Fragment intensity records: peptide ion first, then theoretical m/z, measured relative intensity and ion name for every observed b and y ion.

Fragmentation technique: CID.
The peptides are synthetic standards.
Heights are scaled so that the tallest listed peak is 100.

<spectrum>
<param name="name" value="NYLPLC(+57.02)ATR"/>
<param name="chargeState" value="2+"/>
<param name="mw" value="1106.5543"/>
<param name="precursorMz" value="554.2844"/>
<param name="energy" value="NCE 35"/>
<mz_array>175.1190 254.1208 276.1666 278.1135 347.2037 359.1892 391.1976 415.7313 488.2504 497.2629 507.2344 601.3344 620.3185 717.3712 761.3651 830.4553 832.4022 933.4499 993.5186</mz_array>
<intensity_array>1 1 1 19 1 4 52 9 1 2 3 1 1 100 1 34 2 1 1</intensity_array>
<assignment>"y(1)" "y(4)^2+" "y(2)" "b(2)" "y(3)" "y(6)^2+" "b(3)" "y(7)^2+" "b(4)" "y(8)^2+" "y(4)" "b(5)" "y(5)" "y(6)" "b(6)" "y(7)" "b(7)" "b(8)" "y(8)"</assignment>
</spectrum>

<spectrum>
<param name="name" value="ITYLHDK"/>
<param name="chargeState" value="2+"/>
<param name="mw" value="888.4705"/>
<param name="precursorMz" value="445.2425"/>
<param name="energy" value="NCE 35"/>
<mz_array>147.1128 215.1390 262.1397 338.1767 372.1898 378.2024 388.7005 399.1987 491.2864 512.2827 628.3453 675.3461 743.3723 776.3937</mz_array>
<intensity_array>2 21 6 9 1 2 12 8 1 12 6 100 7 31</intensity_array>
<assignment>"y(1)" "b(2)" "y(2)" "y(5)^2+" "b(6)^2+" "b(3)" "y(6)^2+" "y(3)" "b(4)" "y(4)" "b(5)" "y(5)" "b(6)" "y(6)"</assignment>
</spectrum>

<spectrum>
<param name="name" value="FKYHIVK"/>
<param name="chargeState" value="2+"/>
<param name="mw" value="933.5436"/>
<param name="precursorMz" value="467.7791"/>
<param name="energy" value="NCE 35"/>
<mz_array>147.1128 246.1812 248.6657 276.1707 330.1974 345.1921 359.2653 394.2449 394.7263 439.2340 496.3242 576.2929 659.3875 689.3770 787.4825 788.4454</mz_array>
<intensity_array>5 6 1 21 2 2 7 18 18 11 9 5 100 10 5 29</intensity_array>
<assignment>"y(1)" "y(2)" "y(4)^2+" "b(2)" "y(5)^2+" "b(5)^2+" "y(3)" "y(6)^2+" "b(6)^2+" "b(3)" "y(4)" "b(4)" "y(5)" "b(5)" "y(6)" "b(6)"</assignment>
</spectrum>

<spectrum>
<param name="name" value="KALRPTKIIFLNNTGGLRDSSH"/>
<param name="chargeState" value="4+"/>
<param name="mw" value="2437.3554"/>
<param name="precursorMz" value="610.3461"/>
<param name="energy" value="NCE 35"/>
<mz_array>189.4639 200.1394 201.0945 223.0875 223.1465 235.1659 243.1088 301.1381 303.5395 310.4860 313.2234 330.1408 334.2161 341.2342 348.5003 357.6801 386.1908 398.2636 414.7016 424.2093 427.9517 445.1678 454.8056 465.2254 465.9660 469.3245 473.2321 503.9803 511.3477 522.2469 537.6629 556.6700 566.3773 579.2683 584.8819 591.3198 601.2689 613.3719 625.0024 635.8104 641.4239 657.3533 665.4056 667.4250 698.4454 703.7479 709.3445 709.3870 714.3529 732.7585 761.7692 765.8866 770.7607 771.3744 795.5200 805.9907 822.4286 828.3959 834.5014 863.0121 886.4761 908.6040 919.5542 929.4435 985.5264 997.6047 1021.6880 1043.4865 1063.5769 1098.6342 1155.6375 1157.5294 1168.7565 1270.6134 1281.8406 1417.6819 1530.7660</mz_array>
<intensity_array>1 3 1 1 1 1 3 1 1 1 1 5 1 1 1 1 1 11 3 2 1 5 36 3 2 6 7 6 55 10 9 3 4 35 29 14 50 1 1 43 24 4 3 10 11 10 100 100 4 9 40 47 70 70 14 3 21 17 2 3 1 8 1 4 1 1 3 2 2 1 1 2 1 1 1 1 1</intensity_array>
<assignment>"b(5)^3+" "b(2)" "y(5)^3+" "y(4)^2+" "b(6)^3+" "b(4)^2+" "y(2)" "y(5)^2+" "b(8)^3+" "y(9)^3+" "b(3)" "y(3)" "b(6)^2+" "b(9)^3+" "y(10)^3+" "y(6)^2+" "y(7)^2+" "b(7)^2+" "y(8)^2+" "y(12)^3+" "b(11)^3+" "y(4)" "b(8)^2+" "y(9)^2+" "b(12)^3+" "b(4)" "y(13)^3+" "b(13)^3+" "b(9)^2+" "y(10)^2+" "b(14)^3+" "b(15)^3+" "b(5)" "y(11)^2+" "b(10)^2+" "y(16)^3+" "y(5)" "b(17)^3+" "y(17)^3+" "y(12)^2+" "b(11)^2+" "y(18)^3+" "b(18)^3+" "b(6)" "b(12)^2+" "b(19)^3+" "y(13)^2+" "y(19)^3+" "y(6)" "b(20)^3+" "b(21)^3+" "y(14)^2+" "y(21)^3+" "y(7)" "b(7)" "b(14)^2+" "y(15)^2+" "y(8)" "b(15)^2+" "b(16)^2+" "y(16)^2+" "b(8)" "b(17)^2+" "y(9)" "y(18)^2+" "b(18)^2+" "b(9)" "y(10)" "y(19)^2+" "b(20)^2+" "y(21)^2+" "y(11)" "b(10)" "y(12)" "b(11)" "y(13)" "y(14)"</assignment>
</spectrum>

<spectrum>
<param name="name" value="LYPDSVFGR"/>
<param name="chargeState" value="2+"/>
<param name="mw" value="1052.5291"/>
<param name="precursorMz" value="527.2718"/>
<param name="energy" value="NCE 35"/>
<mz_array>175.1190 232.1404 277.1547 283.1583 374.2074 379.2088 389.1981 470.7298 478.2773 489.2344 565.3093 576.2664 675.3348 680.3362 777.3890 822.4033 879.4247 940.4523</mz_array>
<intensity_array>1 1 25 1 1 2 100 3 1 1 2 1 2 2 95 1 1 1</intensity_array>
<assignment>"y(1)" "y(2)" "b(2)" "y(5)^2+" "b(3)" "y(3)" "y(7)^2+" "y(8)^2+" "y(4)" "b(4)" "y(5)" "b(5)" "b(6)" "y(6)" "y(7)" "b(7)" "b(8)" "y(8)"</assignment>
</spectrum>

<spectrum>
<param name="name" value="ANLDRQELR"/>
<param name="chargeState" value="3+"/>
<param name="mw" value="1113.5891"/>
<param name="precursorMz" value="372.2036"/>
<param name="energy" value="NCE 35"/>
<mz_array>175.1190 186.0873 209.1264 273.1557 285.6534 288.2030 299.1714 349.6826 351.2063 408.7198 414.1983 414.2039 417.2456 465.2618 470.7460 522.2833 545.3042 570.2994 698.3580</mz_array>
<intensity_array>1 26 1 1 1 11 7 1 23 37 2 2 8 100 1 27 2 1 1</intensity_array>
<assignment>"y(1)" "b(2)" "y(3)^2+" "y(4)^2+" "b(5)^2+" "y(2)" "b(3)" "b(6)^2+" "y(5)^2+" "y(6)^2+" "b(4)" "b(7)^2+" "y(3)" "y(7)^2+" "b(8)^2+" "y(8)^2+" "y(4)" "b(5)" "b(6)"</assignment>
</spectrum>

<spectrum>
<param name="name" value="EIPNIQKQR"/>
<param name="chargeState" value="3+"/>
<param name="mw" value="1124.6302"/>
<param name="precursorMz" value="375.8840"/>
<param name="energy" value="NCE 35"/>
<mz_array>152.0924 175.1190 216.1399 243.1339 280.1692 303.1775 336.7112 340.1867 393.7327 412.2372 442.2591 454.2296 476.2665 559.3311 567.3137 672.4152 695.3723 786.4581 883.5108</mz_array>
<intensity_array>1 1 1 2 1 1 2 1 17 1 100 1 1 1 1 1 1 1 1</intensity_array>
<assignment>"y(2)^2+" "y(1)" "y(3)^2+" "b(2)" "y(4)^2+" "y(2)" "y(5)^2+" "b(3)" "y(6)^2+" "b(7)^2+" "y(7)^2+" "b(4)" "b(8)^2+" "y(4)" "b(5)" "y(5)" "b(6)" "y(6)" "y(7)"</assignment>
</spectrum>

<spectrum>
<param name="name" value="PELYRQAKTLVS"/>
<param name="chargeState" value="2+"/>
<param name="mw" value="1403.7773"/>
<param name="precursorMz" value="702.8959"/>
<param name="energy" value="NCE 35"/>
<mz_array>205.1183 227.1026 318.2024 340.1867 373.7240 394.2085 419.2500 429.7271 493.7745 503.2500 533.3062 544.2984 547.3450 589.8482 600.8404 618.3821 650.3746 654.3695 659.3511 746.4407 787.4097 858.4468 902.5418 986.5418 1065.6051 1087.5895 1178.6892 1200.6736 1307.7318</mz_array>
<intensity_array>1 3 1 2 1 1 1 1 4 1 1 10 2 4 35 1 100 1 6 1 3 16 1 12 1 2 1 1 1</intensity_array>
<assignment>"y(2)" "b(2)" "y(3)" "b(3)" "y(7)^2+" "b(6)^2+" "y(4)" "b(7)^2+" "b(8)^2+" "b(4)" "y(9)^2+" "b(9)^2+" "y(5)" "y(10)^2+" "b(10)^2+" "y(6)" "b(11)^2+" "y(11)^2+" "b(5)" "y(7)" "b(6)" "b(7)" "y(8)" "b(8)" "y(9)" "b(9)" "y(10)" "b(10)" "y(11)"</assignment>
</spectrum>

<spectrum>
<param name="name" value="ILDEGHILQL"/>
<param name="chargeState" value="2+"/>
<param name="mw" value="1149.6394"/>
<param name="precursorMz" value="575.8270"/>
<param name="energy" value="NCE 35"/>
<mz_array>227.1754 260.1605 312.1974 333.1663 342.2024 373.2445 389.7083 405.2294 446.2504 462.7429 471.2449 486.3286 510.2797 519.2849 623.3875 665.3253 680.4090 778.4094 809.4516 891.4935 924.4785 1019.5520 1037.5626</mz_array>
<intensity_array>15 13 2 2 7 5 2 1 15 4 4 3 100 9 1 6 7 11 7 53 46 17 4</intensity_array>
<assignment>"b(2)" "y(2)" "y(5)^2+" "b(6)^2+" "b(3)" "y(3)" "b(7)^2+" "y(7)^2+" "b(8)^2+" "y(8)^2+" "b(4)" "y(4)" "b(9)^2+" "y(9)^2+" "y(5)" "b(6)" "y(6)" "b(7)" "y(7)" "b(8)" "y(8)" "b(9)" "y(9)"</assignment>
</spectrum>